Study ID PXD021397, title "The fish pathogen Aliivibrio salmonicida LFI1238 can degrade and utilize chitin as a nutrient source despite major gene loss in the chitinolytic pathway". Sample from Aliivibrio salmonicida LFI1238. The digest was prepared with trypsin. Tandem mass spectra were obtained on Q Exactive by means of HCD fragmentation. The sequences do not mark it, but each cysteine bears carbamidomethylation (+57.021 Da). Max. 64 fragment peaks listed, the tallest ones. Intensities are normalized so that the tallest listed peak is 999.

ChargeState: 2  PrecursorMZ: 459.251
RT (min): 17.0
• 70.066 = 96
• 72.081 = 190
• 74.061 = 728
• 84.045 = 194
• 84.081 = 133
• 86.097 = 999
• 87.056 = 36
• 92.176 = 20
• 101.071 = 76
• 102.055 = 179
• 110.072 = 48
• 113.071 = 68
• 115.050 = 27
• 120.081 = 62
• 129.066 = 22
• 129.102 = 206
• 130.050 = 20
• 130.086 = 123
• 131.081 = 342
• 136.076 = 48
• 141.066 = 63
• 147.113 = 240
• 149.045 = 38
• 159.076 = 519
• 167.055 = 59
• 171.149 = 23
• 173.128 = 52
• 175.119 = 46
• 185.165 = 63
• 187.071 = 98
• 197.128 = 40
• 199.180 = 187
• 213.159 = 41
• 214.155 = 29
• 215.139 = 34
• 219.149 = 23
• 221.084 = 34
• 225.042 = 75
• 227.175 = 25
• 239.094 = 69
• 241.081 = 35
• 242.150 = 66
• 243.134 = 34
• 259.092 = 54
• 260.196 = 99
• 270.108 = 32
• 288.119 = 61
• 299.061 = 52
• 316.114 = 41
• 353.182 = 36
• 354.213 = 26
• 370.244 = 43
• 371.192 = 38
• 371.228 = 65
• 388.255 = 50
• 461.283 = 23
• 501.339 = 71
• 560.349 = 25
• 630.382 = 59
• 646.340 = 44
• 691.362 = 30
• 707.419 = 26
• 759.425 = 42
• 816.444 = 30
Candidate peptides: {"TGEEIQIK": "99%"}
PTMs: none | Calculated mass: 916.4866 Da | Protein match: DNA-binding protein HU-alpha (hupA, B6ENB2) | Location: 65-72 | Protein's organism: Aliivibrio salmonicida | Observed mass: 916.487 Da | Residues the ladder does not order: none
Peak labels: 74.061: a1 | 84.045: imm(E-H2O) | 84.081: imm(K-NH3) | 86.097: imm(L/I) | 101.071: imm(Q) | 102.055: imm(E) | 129.102: y1-H2O | 130.086: y1-NH3 | 131.081: a2 | 141.066: b2-H2O | 147.113: y1 | 159.076: b2 | 187.071: int(GE) | 214.155: int(IQ-CO) | 215.139: int(EI-CO) | 241.081: int(EE-H2O) | 242.150: int(IQ) | 243.134: int(EI) | 259.092: int(EE) | 260.196: y2 | 270.108: b3-H2O | 288.119: b3 | 316.114: int(GEE) | 353.182: int(EIQ-H2O) | 370.244: y3-H2O | 371.192: int(EIQ) | 371.228: y3-NH3 | 388.255: y3 | 501.339: y4 | 630.382: y5 | 759.425: y6 | 816.444: y7